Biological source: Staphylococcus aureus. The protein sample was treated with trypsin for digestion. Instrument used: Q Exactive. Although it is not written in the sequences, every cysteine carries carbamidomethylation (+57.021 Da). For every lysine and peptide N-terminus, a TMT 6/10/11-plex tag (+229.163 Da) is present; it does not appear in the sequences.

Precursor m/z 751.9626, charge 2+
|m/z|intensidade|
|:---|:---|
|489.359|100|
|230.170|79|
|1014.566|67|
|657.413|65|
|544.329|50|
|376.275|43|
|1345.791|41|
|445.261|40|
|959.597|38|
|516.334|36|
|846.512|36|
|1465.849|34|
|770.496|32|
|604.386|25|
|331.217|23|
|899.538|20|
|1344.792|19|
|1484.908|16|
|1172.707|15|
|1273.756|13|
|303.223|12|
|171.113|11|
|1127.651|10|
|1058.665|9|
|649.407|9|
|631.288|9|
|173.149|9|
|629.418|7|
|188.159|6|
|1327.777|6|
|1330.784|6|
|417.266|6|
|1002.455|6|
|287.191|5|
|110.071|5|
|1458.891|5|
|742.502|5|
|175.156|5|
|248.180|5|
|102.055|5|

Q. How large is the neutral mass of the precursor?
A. (m/z − 1.00728) × 2 = 1501.911 Da.

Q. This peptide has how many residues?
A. 9 residues long.

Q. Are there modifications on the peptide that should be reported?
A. Modifications to report: none.

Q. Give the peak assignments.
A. 376.28 (y1) | 489.36 (y2) | 604.39 (y3) | 846.51 (y5) | 959.60 (y6) | 1058.67 (y7) | 1172.71 (y8) | 331.22 (b1) | 445.26 (b2) | 544.33 (b3) | 657.41 (b4) | 770.50 (b5) | 899.54 (b6) | 1014.57 (b7) | 1127.65 (b8) | 303.22 (a1) | 417.27 (a2) | 516.33 (a3) | 629.42 (a4) | 742.50 (a5) | 102.06 (immonium E) | 230.17 (tag ion)

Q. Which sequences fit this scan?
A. TNVLIEDLK 0.99

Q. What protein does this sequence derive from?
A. Tyrosine--tRNA ligase (tyrS, Q99TD5), residues 2 to 10.